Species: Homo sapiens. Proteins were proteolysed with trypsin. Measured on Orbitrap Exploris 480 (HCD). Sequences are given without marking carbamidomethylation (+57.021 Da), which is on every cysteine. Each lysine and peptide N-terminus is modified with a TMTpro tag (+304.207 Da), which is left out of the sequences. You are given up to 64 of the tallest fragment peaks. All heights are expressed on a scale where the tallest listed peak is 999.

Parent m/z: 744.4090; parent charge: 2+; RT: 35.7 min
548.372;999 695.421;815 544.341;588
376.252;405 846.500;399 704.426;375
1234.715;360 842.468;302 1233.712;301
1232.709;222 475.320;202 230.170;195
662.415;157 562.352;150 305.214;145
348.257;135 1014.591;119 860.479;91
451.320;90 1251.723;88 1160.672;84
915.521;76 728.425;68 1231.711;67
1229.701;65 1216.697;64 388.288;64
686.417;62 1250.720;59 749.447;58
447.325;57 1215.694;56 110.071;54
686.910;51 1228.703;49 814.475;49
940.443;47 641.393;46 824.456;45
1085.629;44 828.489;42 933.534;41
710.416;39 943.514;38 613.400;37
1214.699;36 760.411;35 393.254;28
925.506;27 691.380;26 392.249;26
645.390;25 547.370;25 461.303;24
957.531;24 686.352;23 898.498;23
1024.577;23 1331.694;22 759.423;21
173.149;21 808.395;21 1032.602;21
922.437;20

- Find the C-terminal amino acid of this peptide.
  Lysine, written K.

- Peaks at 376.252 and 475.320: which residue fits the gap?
  Here the gap is 99.068, a match for valine (V) with its residue mass of 99.068.

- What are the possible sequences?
  AVS[+79.9663]PSNPK
Estimated confidence: 0.99

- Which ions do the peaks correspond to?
  451.32: y1
548.37: y2
662.42: y3
749.45: y4
846.50: y5
376.25: b1
475.32: b2
940.44: b6
645.39: y3-NH3
828.49: y5-H2O
915.52: y6-H3PO4
1014.59: y7-H3PO4
544.34: b3-H3PO4
641.39: b4-H3PO4
728.43: b5-H3PO4
808.40: b5-H2O
842.47: b6-H3PO4
922.44: b6-H2O
348.26: a1
447.33: a2
695.42: prec-H3PO4²⁺
305.21: whole tag

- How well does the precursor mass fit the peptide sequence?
  Taking 744.4094 as the calculated m/z, the error equals -0.5 ppm.

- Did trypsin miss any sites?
  No missed cleavages.